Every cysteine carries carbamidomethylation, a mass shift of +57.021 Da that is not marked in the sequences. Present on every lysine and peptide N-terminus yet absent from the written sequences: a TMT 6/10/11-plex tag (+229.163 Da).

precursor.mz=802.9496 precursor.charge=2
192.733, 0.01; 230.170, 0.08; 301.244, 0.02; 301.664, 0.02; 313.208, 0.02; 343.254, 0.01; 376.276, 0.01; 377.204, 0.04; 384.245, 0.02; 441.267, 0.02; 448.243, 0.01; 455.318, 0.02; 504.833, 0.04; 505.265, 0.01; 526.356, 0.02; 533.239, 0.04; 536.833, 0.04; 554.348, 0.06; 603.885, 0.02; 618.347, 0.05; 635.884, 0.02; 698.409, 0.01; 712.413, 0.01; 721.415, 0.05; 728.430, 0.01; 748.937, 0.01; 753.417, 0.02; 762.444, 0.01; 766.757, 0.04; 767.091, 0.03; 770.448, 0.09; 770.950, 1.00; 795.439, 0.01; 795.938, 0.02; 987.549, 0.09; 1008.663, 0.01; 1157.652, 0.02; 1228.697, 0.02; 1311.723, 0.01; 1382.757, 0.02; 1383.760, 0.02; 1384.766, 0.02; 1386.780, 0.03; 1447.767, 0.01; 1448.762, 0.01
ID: M[Oxidation]AGLPKPTGCV
P(correct): 0.99
Molecular formula: C64[13C]8H123N15[15N]2O19S2
Monoisotopic mass: 1603.8832 Da
Mass error: +0.9 ppm
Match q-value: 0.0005
Organism: Oceanidesulfovibrio marinus
Precursor neutral mass: 1603.885 Da
Order not fixed by the main ion series: P5-K6, P7-T8, G9-V11
Labelled peaks: 533.24 (y5), 987.55 (y7), 1157.65 (y9), 1228.70 (y10), 377.20 (b1), 448.24 (b2), 505.27 (b3), 618.35 (b4), 536.83 (b6++), 635.88 (b8++), 384.25 (b2-CH4SO), 441.27 (b3-CH4SO), 554.35 (b4-CH4SO), 1008.66 (b6-CH4SO), 770.95 (precursor-CH4SO++), 230.17 (intact tag)

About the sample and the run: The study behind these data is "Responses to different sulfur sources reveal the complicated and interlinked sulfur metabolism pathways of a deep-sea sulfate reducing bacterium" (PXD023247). The sample under study is from Oceanidesulfovibrio marinus. Sample details: run type: fraction series; strain: CS1; material: cells. Enzyme used for proteolysis: trypsin. Fragmentation: HCD; instrument: Q Exactive Plus.